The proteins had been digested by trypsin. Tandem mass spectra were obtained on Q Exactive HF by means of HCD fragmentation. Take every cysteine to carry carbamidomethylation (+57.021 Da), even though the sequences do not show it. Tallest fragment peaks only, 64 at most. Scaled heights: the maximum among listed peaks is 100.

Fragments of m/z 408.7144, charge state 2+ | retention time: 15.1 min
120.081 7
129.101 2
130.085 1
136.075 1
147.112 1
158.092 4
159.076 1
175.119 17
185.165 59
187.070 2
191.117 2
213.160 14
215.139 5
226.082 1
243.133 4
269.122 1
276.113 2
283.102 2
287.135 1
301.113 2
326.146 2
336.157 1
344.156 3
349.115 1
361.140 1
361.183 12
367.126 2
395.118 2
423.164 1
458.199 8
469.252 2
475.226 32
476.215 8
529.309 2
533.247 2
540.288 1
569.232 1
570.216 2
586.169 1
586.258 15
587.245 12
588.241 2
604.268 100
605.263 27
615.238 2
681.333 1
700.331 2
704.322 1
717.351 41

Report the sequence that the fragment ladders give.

Neutral precursor mass: 815.414 Da, from m/z 408.7144 at charge 2+.

The y-ion series, read from the C-terminus, with a start of 19.018 (water plus a proton):
y1 175.119: +156.101 = R
y? 361.183: +186.064 = tentatively W, or A + D, or E + G, order unknown
y? 475.226: +114.043 = N
y? 604.268: +129.042 = E
y? 717.351: +113.083 = L/I
From the final y ion to the full peptide (MH+): 99.07 = V

That gives VLEN<186.064>R; these steps do not settle the rest. L = Leu or Ile.

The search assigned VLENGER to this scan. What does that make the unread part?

GE weighs 186.064, for the gap of 186.064.
Peptide mass: 815.414 Da (calculated).

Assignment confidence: 99%
Fragment ions: y1 = 175.119 | y3 = 361.183 | y4 = 475.226 | y5 = 604.268 | y6 = 717.351 | b2 = 213.160 | y1-17 = 158.092 | y2-17 = 287.135 | y3-17 = 344.156 | y4-17 = 458.199 | y5-18 = 586.258 | y5-17 = 587.245 | y6-17 = 700.331 | a2 = 185.165 | int(GE-28) = 159.076 | int(GE) = 187.070 | int(LE-28) = 215.139 | int(LE) = 243.133 | int(ENG-18) = 283.102 | int(ENG) = 301.113